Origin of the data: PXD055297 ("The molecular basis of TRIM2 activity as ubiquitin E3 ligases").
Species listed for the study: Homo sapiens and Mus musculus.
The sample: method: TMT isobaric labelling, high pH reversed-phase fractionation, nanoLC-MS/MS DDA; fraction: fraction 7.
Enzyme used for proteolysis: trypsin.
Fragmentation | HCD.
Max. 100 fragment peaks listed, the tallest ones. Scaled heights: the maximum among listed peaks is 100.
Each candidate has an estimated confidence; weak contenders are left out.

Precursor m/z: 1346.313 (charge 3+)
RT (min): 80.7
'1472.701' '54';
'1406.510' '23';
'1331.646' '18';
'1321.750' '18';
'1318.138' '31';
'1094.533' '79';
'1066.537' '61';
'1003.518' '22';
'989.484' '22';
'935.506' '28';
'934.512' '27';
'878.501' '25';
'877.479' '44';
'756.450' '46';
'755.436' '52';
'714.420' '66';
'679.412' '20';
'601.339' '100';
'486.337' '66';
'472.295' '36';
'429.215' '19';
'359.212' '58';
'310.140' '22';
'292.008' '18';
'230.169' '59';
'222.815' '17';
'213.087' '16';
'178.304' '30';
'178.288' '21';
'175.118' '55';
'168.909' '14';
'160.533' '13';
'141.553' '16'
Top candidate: [TMT6plex]-EIELYGC[Carbamidomethyl]PPDFPEEEEEEEESSAK[TMT6plex]PGDIVVR
Confidence in the match: high, 90%
Other possibilities: none
PTMs: a TMT 6/10/11-plex tag on the N-terminus, carbamidomethylation on C7 and a TMT 6/10/11-plex tag on K24; Molecular formula: C170[13C]8H272N38[15N]2O64S; Backbone bonds with an ion: 11 of 30; Taxon: Mus musculus
Peaks accounted for: {"175.118": "y1", "213.087": "int PD", "230.169": "tag ion", "310.140": "int PPD", "359.212": "b1", "472.295": "b2", "486.337": "y4", "601.339": "b3", "714.420": "b4", "755.436": "y7", "877.479": "b5", "934.512": "b6", "1066.537": "y17²⁺", "1094.533": "b7"}